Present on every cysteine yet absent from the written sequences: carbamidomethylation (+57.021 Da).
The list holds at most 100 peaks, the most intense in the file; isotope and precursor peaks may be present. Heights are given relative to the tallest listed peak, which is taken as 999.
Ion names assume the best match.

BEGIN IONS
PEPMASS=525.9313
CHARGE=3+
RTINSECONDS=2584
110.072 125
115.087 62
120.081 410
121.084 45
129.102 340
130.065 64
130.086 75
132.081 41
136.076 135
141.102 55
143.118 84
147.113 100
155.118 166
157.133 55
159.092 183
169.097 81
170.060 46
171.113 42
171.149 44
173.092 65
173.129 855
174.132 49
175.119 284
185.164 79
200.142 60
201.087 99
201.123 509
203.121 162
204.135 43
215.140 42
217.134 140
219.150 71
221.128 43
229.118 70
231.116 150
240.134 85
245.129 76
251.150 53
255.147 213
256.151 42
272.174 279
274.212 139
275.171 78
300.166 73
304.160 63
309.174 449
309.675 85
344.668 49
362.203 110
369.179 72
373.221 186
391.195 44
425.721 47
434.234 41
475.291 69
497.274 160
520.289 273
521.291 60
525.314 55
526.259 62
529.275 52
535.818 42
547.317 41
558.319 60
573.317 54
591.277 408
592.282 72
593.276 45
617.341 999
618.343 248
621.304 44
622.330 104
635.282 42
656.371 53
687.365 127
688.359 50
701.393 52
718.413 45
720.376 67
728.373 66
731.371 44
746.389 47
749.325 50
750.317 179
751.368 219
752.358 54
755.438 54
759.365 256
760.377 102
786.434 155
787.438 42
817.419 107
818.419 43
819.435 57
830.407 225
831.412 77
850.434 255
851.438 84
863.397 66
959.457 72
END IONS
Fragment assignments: [(617.341, "y(5)"), (309.174, "y(5)++"), (120.081, "imm F"), (591.277, "b(5)"), (175.119, "y(1)"), (272.174, "y(2)"), (520.289, "y(4)"), (759.365, "b(7)"), (618.343, "y(5) M+1"), (830.407, "b(8)"), (255.147, "y(2)-NH3"), (373.221, "y(3)"), (817.419, "y(7)"), (309.675, "y(5)++ M+1"), (240.134, "int PAA"), (831.412, "b(8) M+1"), (300.166, "y(5)-H2O++"), (592.282, "b(5) M+1"), (369.179, "int AEPA"), (959.457, "b(9)"), (728.373, "y(6)-H2O"), (521.291, "y(4) M+1"), (344.668, "b(6)++"), (746.389, "y(6)"), (121.084, "imm F M+1"), (593.276, "b(11)-H2O++"), (731.371, "a(7)"), (391.195, "b(3)"), (818.419, "y(7) M+1"), (256.151, "y(2)-NH3 M+1")]
Best match: KFDAEPAAEPFTPR
Assignment confidence: 0.99
Modified residues: none | Molecular formula: C72H106N18O22 | Theoretical neutral mass: 1574.7729 Da | Mass error: -0.5 ppm | Backbone bonds with an ion: 10 of 13 | Protein match: Bacillithiol biosynthesis deacetylase BshB1 (MXAN_6194, Q1CZ48) | Organism: Myxococcus xanthus
Apparently also in the isolation window: SLVEM[+15.9949]LSAGK (2+), giving y(1) 147.113, b(2) 201.123, y(2) 204.135, y(3) 275.171, y(4) 362.203, y(5) 475.291, y(7) 751.368, y(8) 850.434

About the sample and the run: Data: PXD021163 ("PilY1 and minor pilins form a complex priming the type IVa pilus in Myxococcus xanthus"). Material from Myxococcus xanthus DK 1622 was analysed. Cleavage enzyme: trypsin. These spectra were measured on Q Exactive.